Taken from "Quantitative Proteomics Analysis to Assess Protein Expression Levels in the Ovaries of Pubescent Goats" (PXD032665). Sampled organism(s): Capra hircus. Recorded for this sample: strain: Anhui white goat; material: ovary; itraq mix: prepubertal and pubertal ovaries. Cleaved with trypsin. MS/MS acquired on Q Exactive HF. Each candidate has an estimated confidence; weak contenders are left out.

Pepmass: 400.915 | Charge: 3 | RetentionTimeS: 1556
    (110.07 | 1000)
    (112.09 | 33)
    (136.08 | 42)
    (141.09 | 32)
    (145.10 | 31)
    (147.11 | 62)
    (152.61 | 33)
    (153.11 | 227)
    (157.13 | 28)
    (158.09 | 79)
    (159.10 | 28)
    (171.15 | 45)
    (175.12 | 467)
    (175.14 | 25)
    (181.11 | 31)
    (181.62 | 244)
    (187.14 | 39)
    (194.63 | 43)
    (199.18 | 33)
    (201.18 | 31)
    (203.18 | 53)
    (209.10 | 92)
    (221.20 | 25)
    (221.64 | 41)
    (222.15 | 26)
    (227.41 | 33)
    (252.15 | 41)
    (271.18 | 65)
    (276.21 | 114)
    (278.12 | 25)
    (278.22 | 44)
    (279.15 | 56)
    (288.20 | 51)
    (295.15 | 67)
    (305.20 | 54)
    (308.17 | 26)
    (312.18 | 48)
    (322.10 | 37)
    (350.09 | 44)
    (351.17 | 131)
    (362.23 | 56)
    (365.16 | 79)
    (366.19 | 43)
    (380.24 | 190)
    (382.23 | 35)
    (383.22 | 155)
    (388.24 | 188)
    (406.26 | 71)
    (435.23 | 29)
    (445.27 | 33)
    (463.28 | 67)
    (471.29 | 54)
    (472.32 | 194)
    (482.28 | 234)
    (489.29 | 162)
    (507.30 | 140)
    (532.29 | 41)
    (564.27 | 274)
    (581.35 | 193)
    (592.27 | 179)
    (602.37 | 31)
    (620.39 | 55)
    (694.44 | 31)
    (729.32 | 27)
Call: [+304.2054]-TTIVVAHR 99%
Modified residues: an iTRAQ 8-plex tag on the N-terminus
Bond coverage: 7 of 7
Order not fixed by the main ion series: none
What each peak is:
  110.07 immonium H
  112.09 immonium R-NH3
  158.09 y_1-NH3
  175.12 y_1
  181.11 int AH-CO
  209.10 int AH
  295.15 y_2-NH3
  308.17 int VAH
  312.18 y_2
  366.19 y_3-NH3
  383.22 y_3
  406.26 b_1
  482.28 y_4
  489.29 b_2-H2O
  507.30 b_2
  581.35 y_5
  620.39 b_3
  694.44 y_6